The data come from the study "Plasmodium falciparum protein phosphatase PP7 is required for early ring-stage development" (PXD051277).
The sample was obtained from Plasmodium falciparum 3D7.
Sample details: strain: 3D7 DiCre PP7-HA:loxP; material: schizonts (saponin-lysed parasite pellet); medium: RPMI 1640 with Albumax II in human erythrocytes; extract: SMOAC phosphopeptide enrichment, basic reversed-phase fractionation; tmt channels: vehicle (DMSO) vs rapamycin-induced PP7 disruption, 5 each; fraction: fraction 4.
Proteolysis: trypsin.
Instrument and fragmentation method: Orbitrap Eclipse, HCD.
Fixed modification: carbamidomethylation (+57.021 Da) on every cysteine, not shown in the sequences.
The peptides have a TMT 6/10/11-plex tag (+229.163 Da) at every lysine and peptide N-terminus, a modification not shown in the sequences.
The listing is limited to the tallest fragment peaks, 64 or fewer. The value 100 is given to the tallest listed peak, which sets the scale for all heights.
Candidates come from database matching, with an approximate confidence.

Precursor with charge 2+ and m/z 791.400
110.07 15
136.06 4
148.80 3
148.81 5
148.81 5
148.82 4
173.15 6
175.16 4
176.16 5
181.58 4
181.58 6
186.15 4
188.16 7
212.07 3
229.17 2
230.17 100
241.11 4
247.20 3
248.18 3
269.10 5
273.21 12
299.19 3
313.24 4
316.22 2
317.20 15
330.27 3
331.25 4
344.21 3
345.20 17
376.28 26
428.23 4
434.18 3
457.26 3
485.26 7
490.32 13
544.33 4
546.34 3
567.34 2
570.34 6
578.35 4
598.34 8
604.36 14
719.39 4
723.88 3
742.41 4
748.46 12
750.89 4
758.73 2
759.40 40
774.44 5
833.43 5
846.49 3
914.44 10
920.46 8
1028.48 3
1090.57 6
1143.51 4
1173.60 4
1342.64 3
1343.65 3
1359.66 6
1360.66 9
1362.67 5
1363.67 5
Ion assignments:
  376.28 y(1) +K
  490.32 y(2) +N
  604.36 y(3) +N
  719.39 y(4) +D
  833.43 y(5) +N
  920.46 y(6) +S
  1090.57 y(8) +GI
  345.20 b(1) +D
  1173.60 y(9)-CH4SO
  428.23 b(2)-CH4SO
  485.26 b(3)-CH4SO
  598.34 b(4)-CH4SO
  914.44 b(7)-CH4SO
  1028.48 b(8)-CH4SO
  317.20 a(1)
  759.40 precursor-CH4SO^2+
  230.17 cleaved tag
Top hit: DM(+15.99)GISNDNNK - firm, 99%
Modified residues: oxidation on M2; Cleavages seen: 8 of 9; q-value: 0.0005; Observed mass: 1580.785 Da